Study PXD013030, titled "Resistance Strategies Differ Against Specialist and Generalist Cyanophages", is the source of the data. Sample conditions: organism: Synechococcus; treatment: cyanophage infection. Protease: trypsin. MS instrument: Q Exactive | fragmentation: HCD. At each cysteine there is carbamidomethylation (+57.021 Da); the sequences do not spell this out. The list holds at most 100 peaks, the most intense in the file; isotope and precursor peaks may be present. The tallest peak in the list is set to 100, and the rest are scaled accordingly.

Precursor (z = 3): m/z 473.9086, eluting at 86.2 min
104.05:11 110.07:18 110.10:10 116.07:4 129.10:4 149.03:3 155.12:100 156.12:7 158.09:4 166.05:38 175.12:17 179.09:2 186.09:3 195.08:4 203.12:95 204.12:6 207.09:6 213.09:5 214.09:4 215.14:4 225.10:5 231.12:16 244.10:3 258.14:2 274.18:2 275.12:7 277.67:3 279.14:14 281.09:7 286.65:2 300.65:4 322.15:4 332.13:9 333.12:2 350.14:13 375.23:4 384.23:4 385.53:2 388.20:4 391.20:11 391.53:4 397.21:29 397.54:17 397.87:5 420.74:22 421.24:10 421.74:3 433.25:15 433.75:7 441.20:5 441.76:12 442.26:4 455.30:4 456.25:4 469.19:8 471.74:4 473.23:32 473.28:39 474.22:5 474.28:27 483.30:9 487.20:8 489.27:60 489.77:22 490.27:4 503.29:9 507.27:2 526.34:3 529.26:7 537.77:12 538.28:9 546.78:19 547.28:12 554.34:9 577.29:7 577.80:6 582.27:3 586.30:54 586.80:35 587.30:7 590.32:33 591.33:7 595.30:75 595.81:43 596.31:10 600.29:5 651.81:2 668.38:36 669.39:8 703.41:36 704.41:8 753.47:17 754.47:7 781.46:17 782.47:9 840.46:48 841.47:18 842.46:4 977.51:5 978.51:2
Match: VMPN[Deamidated]HHLSQTVR
P(correct): 99%
PTMs: deamidation on N4
Theoretical neutral mass: 1418.7089 Da
Measured neutral mass: 1418.704 Da
Annotated peaks:
- y1, 175.12
- y2, 274.18
- y3, 375.23
- y4, 503.29
- y5, 590.32
- y6, 703.41
- y7, 840.46
- y7^2, 420.74
- y8^2, 489.27
- y9^2, 546.78
- y10^2, 595.30
- y10^3, 397.21
- b2, 231.12
- y1-NH3, 158.09
- y9-H2O^2, 537.77
- y10-H2O^2, 586.30
- a2, 203.12
- internal PN[Deamidated], 213.09
- internal HH, 275.12
- internal PN[Deamidated]H, 350.14
- internal HHL, 388.20
- internal PN[Deamidated]HH, 487.20
- M immonium, 104.05
- H immonium, 110.07
- a2 isotope, 204.12
- y10^3 isotope, 397.54
- y10^3 2nd isotope, 397.87
- y7^2 isotope, 421.24
- y7^2 2nd isotope, 421.74
- y8^2 isotope, 489.77
- y8^2 2nd isotope, 490.27
- y9-H2O^2 isotope, 538.28
- y9^2 isotope, 547.28
- y10-H2O^2 isotope, 586.80
- y10-H2O^2 2nd isotope, 587.30
- y5 isotope, 591.33
- y10^2 isotope, 595.81
- y10^2 2nd isotope, 596.31
- y6 isotope, 704.41
- y7 isotope, 841.47
- y7 2nd isotope, 842.46